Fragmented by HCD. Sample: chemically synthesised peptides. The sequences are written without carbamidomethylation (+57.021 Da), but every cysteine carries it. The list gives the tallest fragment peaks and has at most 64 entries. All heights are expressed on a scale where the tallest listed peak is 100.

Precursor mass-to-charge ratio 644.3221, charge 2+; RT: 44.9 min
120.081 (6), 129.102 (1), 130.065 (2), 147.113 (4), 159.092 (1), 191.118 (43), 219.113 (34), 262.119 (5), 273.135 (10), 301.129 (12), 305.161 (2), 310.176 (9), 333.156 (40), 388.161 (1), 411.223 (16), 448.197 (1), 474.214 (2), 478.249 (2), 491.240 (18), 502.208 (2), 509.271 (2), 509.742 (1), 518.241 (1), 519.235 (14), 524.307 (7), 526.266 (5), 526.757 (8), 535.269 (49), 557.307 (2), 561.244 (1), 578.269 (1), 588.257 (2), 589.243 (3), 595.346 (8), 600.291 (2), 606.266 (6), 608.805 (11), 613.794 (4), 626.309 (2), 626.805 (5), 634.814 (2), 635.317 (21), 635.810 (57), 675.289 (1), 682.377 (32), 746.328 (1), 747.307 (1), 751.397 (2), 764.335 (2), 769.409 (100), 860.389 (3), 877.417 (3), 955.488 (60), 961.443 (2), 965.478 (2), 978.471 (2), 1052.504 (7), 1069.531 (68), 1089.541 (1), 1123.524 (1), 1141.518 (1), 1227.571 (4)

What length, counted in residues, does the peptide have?
Residue count: 11.

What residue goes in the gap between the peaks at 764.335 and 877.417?
Here the gap is 113.082, a match for leucine or isoleucine (L/I) with its residue mass of 113.084.

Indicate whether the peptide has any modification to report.
Negative.

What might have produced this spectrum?
- AFNWSSALTYK [99%]

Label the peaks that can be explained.
120.081 is imm F, 129.102 is y1-H2O, 147.113 is y1, 159.092 is imm W, 191.118 is a2, 219.113 is b2, 262.119 is FN internal, 273.135 is NW-CO internal, 301.129 is NW internal, 305.161 is a3, 310.176 is y2, 333.156 is b3, 388.161 is NWS internal, 411.223 is y3, 448.197 is FNW internal, 478.249 is y8²⁺, 491.240 is a4, 502.208 is b4-NH3, 519.235 is b4, 524.307 is y4, 526.266 is y9-H2O²⁺, 526.757 is y9-NH3²⁺, 535.269 is y9²⁺, 578.269 is a5, 588.257 is b5-H2O, 589.243 is b5-NH3, 595.346 is y5, 600.291 is y10-NH3²⁺, 606.266 is b5, 608.805 is y10²⁺, 635.317 is precursor-H2O²⁺, 635.810 is precursor-NH3²⁺, 675.289 is b6-H2O, 682.377 is y6, 746.328 is b7-H2O, 747.307 is b7-NH3, 751.397 is y7-H2O, 764.335 is b7, 769.409 is y7, 860.389 is b8-NH3, 877.417 is b8, 955.488 is y8, 961.443 is b9-NH3, 978.471 is b9, 1052.504 is y9-NH3, 1069.531 is y9, 1123.524 is b10-H2O

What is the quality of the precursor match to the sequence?
m/z calculated: 644.3220. Resulting error: +0.1 ppm.